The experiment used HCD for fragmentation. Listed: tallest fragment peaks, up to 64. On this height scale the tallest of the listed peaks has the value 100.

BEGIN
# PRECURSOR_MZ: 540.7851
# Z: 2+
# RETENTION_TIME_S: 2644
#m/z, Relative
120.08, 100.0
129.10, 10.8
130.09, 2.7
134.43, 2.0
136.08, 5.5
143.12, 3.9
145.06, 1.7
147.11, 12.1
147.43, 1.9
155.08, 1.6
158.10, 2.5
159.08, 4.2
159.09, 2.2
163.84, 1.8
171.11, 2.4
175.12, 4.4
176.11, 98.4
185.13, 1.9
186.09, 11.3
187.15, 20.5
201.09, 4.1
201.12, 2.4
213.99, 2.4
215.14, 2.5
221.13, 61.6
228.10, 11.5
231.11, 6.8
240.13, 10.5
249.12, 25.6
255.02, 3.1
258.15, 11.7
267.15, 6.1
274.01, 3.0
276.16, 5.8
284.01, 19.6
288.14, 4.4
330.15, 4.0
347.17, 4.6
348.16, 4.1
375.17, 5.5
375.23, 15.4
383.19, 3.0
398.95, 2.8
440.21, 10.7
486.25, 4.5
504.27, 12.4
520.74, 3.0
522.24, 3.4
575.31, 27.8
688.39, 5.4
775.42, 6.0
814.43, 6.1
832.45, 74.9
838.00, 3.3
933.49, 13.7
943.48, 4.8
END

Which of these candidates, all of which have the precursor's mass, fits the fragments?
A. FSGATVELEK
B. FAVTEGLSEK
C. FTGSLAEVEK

Option C, FTGSLAEVEK.

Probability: 0.99
Peak labels:
120.08  imm F
129.10  y1-H2O
130.09  y1-NH3
147.11  y1
159.08  internal TG
185.13  internal LA
201.09  internal AE
201.12  internal SL
221.13  a2
231.11  b2-H2O
249.12  b2
258.15  y2-H2O
276.16  y2
288.14  b3-H2O
375.17  b4-H2O
375.23  y3
486.25  y4-H2O
504.27  y4
575.31  y5
688.39  y6
775.42  y7
814.43  y8-H2O
832.45  y8
933.49  y9